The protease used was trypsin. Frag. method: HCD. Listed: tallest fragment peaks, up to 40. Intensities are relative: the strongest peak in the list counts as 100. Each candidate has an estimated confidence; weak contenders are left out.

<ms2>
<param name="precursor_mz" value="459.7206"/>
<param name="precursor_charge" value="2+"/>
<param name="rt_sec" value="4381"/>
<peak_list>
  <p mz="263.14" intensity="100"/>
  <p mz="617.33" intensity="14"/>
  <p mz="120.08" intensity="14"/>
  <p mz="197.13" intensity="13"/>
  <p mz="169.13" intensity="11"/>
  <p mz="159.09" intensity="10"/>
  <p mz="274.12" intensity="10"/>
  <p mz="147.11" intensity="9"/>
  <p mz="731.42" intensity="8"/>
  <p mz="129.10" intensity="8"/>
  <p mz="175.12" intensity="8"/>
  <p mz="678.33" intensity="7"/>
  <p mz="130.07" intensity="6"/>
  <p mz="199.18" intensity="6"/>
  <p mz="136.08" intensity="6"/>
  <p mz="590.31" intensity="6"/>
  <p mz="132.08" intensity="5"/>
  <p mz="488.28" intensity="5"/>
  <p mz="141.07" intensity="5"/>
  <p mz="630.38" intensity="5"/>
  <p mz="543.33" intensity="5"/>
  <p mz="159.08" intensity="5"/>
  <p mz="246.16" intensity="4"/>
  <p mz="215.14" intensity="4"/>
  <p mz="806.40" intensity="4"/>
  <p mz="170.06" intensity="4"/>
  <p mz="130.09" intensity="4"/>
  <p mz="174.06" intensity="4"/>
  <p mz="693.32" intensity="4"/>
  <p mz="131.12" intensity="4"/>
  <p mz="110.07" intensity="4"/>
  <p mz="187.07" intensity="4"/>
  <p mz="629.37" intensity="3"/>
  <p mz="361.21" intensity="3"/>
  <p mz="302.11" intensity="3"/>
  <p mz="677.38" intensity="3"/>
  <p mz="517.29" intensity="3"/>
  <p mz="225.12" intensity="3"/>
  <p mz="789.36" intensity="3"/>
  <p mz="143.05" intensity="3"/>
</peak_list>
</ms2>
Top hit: DWELEAR
Confidence in the match: 95%
Competing matches: none close
Chemical formula: C40H59N11O14
Theoretical neutral mass: 917.4243 Da
Precursor mass error: +2.6 ppm
Intensity explained: 17%
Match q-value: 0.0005
Measured neutral mass: 917.427 Da
Order taken from the database: D1-W2, L4-E5
Labelled peaks:
159.09 → Imm-W
175.12 → y1
246.16 → y2
274.12 → a2
302.11 → b2
488.28 → y4
617.33 → y5